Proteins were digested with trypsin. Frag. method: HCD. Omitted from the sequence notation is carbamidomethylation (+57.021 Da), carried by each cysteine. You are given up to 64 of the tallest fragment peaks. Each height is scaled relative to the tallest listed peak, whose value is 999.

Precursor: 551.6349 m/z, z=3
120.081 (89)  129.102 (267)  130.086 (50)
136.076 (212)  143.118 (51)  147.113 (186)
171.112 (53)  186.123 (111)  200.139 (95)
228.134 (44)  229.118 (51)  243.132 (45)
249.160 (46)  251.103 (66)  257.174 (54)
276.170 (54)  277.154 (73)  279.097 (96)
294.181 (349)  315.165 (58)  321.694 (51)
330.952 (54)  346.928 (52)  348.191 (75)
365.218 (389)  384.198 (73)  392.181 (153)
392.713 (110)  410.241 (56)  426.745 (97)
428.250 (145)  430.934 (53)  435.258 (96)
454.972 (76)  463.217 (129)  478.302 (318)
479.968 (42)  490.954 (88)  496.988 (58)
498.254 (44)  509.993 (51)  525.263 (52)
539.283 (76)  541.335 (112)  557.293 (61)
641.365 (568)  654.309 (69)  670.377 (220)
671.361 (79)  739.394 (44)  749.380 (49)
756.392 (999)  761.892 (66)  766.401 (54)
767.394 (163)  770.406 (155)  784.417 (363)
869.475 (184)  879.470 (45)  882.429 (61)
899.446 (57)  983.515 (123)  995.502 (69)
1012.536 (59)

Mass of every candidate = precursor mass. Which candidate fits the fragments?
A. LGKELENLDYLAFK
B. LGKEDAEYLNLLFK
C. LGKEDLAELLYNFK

Option: A; peptide: LGKELENLDYLAFK. Matched b and y ions stand at 16 for A, 5 for B and 5 for C.

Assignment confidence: very strong
Marked peaks: 120.081 Imm-F, 129.102 y1-H2O, 130.086 y1-NH3, 136.076 Imm-Y, 143.118 a2, 147.113 y1, 171.112 b2, 186.123 int(GK), 200.139 int(NL-CO), 228.134 int(NL), 229.118 int(LD), 243.132 int(EL), 251.103 int(DY-CO), 276.170 y2-H2O, 277.154 y2-NH3, 279.097 int(DY), 294.181 y2, 315.165 int(GKE), 348.191 y3-NH3, 365.218 y3, 384.198 b7-NH3^2, 392.181 int(LDY), 392.713 b7^2, 410.241 b4-H2O, 428.250 b4, 463.217 int(DYLA), 478.302 y4, 498.254 b9-NH3^2, 541.335 b5, 641.365 y5, 670.377 b6, 671.361 b12-H2O^2, 756.392 y6, 761.892 y13-NH3^2, 766.401 b7-H2O, 767.394 b7-NH3, 770.406 y13^2, 784.417 b7, 869.475 y7, 983.515 y8, 995.502 b9-NH3, 1012.536 b9